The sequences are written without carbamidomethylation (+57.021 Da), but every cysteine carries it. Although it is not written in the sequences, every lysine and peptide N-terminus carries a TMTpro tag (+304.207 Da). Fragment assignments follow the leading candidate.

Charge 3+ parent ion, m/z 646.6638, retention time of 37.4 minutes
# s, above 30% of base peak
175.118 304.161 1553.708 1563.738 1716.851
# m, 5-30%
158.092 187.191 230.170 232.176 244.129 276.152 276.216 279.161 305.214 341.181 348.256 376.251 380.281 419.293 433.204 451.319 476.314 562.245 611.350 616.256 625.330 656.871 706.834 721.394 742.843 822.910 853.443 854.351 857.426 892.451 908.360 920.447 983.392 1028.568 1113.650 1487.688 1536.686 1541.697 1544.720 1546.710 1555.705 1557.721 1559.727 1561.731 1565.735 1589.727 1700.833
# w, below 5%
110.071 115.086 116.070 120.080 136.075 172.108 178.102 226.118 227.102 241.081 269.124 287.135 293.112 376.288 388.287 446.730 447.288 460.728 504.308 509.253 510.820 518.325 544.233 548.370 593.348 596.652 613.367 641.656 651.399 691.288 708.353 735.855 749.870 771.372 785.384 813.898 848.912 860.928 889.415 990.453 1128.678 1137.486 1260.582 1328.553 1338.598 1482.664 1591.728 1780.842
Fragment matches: y1+ (175.12), y2+ (304.16), y3+ (433.20), y4+ (562.25), y5+ (691.29), y6+ (854.35), y7+ (983.39), y8++ (708.35), b1+ (376.25), y1-NH3+ (158.09), y2-NH3+ (287.14), y4-H2O+ (544.23), y9-H2O+ (1544.72), a1+ (348.26), parent-CH4SO+++ (625.33), Imm-Y (136.08), intact tag (305.21)
Best hit: AM[Oxidation]KEYEEEER
Reliability: 0.99
Elemental formula: C70[13C]14H134N16[15N]4O29S
Theoretical neutral mass: 1936.9697 Da
Precursor error: -0.1 ppm
Cleavages seen: 9 of 9
From protein: Hsp90 co-chaperone Cdc37 (Cdc37, Q61081)
Taxon: Mus musculus
Residues whose order the peaks leave open: none

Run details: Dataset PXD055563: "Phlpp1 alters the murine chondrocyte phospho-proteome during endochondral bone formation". The sample was sourced from Mus musculus. Sample details: material: chondrocytes; extract: total protein (unenriched); fraction: 06. Protease used: trypsin. Tandem mass spectra were obtained on Orbitrap Fusion Lumos.